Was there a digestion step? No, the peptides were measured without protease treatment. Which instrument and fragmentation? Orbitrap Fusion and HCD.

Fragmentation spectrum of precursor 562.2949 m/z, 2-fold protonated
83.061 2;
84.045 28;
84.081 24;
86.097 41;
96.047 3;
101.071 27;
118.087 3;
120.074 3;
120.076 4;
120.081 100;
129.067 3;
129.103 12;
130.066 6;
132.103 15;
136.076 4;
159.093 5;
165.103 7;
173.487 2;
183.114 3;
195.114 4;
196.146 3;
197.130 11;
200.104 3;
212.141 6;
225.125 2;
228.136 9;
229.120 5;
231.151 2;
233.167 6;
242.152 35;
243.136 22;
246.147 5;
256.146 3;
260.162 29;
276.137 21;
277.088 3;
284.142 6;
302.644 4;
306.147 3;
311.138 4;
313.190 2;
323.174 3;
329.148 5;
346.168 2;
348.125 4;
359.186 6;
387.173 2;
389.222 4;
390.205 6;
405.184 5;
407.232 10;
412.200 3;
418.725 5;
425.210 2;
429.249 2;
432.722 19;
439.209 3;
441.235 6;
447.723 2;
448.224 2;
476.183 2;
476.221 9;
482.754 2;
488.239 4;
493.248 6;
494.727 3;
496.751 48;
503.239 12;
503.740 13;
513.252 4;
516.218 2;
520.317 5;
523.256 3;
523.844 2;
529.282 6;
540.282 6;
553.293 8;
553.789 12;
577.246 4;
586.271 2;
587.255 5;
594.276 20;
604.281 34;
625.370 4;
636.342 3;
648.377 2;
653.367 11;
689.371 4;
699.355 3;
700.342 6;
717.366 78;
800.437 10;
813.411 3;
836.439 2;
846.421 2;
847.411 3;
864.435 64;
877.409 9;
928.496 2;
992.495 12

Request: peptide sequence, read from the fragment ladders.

The precursor ion at m/z 562.2949 carries charge 2+, so its neutral mass is 1122.575 Da.

Series: y; read from: C-terminus; start: water plus a proton (19.018):
y1 132.103: +113.085 = L/I
y2 260.162: +128.059 = Q
y3 407.232: +147.070 = F
y4 520.317: +113.085 = L/I
y5 648.377: +128.060 = Q
Delta (MH+ - last y): 475.21 = a gap, left open

b series, N-terminal end first, starting from the mass of a proton (1.007):
b2 276.137: +275.130 = maybe F + Q, or K + M(+15.99); order not shown
b3 405.184: +129.047 = E
b4 476.221: +71.037 = A
b5 604.281: +128.060 = Q
b6 717.366: +113.085 = L/I
b7 864.435: +147.069 = F
b8 992.495: +128.060 = Q
Last b ion to MH+ minus water: 113.08 = L/I

Result: {275.130}EAQLFQL, incomplete where a mass is shown. Read L as L or I.

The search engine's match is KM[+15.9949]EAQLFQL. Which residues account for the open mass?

275.130: KM[+15.9949], 275.130 by calculation
Peptide mass: 1122.574 Da (calculated).

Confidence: confident, 99%
Assignments:
y1 +L	132.103
y2 +Q	260.162
y3 +F	407.232
y4 +L	520.317
y5 +Q	648.377
b2 +KM[+15.9949]	276.137
b3 +E	405.184
b4 +A	476.221
b5 +Q	604.281
b5^2	302.644
b6 +L	717.366
b6^2	359.186
b7 +F	864.435
b7^2	432.722
b8 +Q	992.495
b8^2	496.751
y2-H2O	242.152
y2-NH3	243.136
y3-H2O	389.222
y3-NH3	390.205
b2-CH4SO	212.141
b3-H2O	387.173
b5-CH4SO	540.282
b5-H2O	586.271
b5-NH3	587.255
b6-CH4SO	653.367
b6-H2O	699.355
b6-NH3	700.342
b7-CH4SO	800.437
b7-H2O	846.421
b7-NH3	847.411
b8-CH4SO	928.496
b8-NH3^2	488.239
a4	448.224
a6	689.371
a7	836.439
prec-H2O^2	553.293
prec-NH3^2	553.789
internal AQ	200.104
internal M[+15.9949]E	277.088
internal EAQ-H2O	311.138
internal AQL	313.190
internal EAQ	329.148
internal M[+15.9949]EA	348.125
internal M[+15.9949]EAQ	476.183
Imm-E-H2O	84.045
Imm-K-NH3	84.081
Imm-L/I	86.097
Imm-Q	101.071
Imm-F	120.081